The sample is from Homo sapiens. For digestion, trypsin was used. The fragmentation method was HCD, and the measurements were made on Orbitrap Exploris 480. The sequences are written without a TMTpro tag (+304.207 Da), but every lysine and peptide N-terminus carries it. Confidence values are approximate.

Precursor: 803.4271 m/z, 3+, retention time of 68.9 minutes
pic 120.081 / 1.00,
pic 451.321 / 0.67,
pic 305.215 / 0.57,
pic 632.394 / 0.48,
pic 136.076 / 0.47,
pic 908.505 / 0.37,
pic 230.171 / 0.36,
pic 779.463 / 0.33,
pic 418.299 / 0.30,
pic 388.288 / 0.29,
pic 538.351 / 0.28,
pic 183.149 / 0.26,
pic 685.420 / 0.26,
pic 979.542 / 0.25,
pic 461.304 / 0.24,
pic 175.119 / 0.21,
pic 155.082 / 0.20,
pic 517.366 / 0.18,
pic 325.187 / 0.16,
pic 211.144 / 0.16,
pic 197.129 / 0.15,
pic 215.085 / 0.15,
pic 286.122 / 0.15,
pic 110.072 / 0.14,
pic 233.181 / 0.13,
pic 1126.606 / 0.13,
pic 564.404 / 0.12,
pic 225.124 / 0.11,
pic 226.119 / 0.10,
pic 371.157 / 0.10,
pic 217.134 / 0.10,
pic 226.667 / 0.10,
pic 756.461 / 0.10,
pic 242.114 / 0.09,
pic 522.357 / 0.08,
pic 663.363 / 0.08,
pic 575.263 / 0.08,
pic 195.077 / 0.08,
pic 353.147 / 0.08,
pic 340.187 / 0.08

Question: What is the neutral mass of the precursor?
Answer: 2407.259 Da, which is the difference m/z − 1.00728 multiplied by 3.

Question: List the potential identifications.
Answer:
1. LVDFEAMTAPGSEAFSK [0.99]

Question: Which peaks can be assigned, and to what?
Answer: 451.321 y1 | 538.351 y2 | 685.420 y3 | 756.461 y4 | 1126.606 y8 | 418.299 b1 | 517.366 b2 | 632.394 b3 | 779.463 b4 | 908.505 b5 | 979.542 b6 | 155.082 internal PG | 226.119 internal APG | 242.114 internal PGS | 371.157 internal PGSE | 120.081 Imm-F | 305.215 intact tag